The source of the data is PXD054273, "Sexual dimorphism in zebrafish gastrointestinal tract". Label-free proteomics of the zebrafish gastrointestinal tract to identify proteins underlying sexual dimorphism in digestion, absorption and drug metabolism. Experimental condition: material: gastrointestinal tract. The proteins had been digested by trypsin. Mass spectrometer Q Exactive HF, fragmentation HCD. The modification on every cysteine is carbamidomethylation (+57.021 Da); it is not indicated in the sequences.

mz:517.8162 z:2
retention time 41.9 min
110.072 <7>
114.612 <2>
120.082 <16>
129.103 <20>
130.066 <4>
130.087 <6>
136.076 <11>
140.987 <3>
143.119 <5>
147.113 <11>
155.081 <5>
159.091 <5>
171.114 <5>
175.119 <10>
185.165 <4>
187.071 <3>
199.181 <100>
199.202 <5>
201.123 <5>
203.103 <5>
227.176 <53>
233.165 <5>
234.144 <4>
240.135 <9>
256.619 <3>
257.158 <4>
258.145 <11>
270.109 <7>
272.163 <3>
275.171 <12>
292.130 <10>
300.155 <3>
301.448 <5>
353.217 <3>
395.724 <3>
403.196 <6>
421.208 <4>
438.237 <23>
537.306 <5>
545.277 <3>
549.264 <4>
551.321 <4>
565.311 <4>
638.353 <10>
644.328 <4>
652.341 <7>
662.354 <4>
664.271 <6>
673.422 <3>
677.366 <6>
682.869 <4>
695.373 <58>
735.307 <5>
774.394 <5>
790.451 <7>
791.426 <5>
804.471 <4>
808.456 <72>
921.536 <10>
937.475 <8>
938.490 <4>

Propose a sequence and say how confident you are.
LLIGTVYQK
Confidence: 0.99

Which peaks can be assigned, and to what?
147.113  y1 +K
275.171  y2 +Q
438.237  y3 +Y
537.306  y4 +V
638.353  y5 +T
695.373  y6 +G
808.456  y7 +I
921.536  y8 +L
227.176  b2 +LL
129.103  y1-H2O
130.087  y1-NH3
258.145  y2-NH3
421.208  y3-NH3
677.366  y6-H2O
790.451  y7-H2O
791.426  y7-NH3
395.724  y7-H2O++
199.181  a2
143.119  internal IG-CO
171.114  internal IG
201.123  internal TV
272.163  internal IGT
292.130  internal YQ
136.076  imm. Y

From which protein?
Paraoxonase (pon3.1, E7FFZ8), residues 341 to 349 (shared; other genes: 2).

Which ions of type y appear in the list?
y1, y2, y3, y4, y5, y6, y7 and y8.

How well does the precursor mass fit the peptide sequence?
Theoretical m/z 517.8159; mass error +0.6 ppm.

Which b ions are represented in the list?
b2.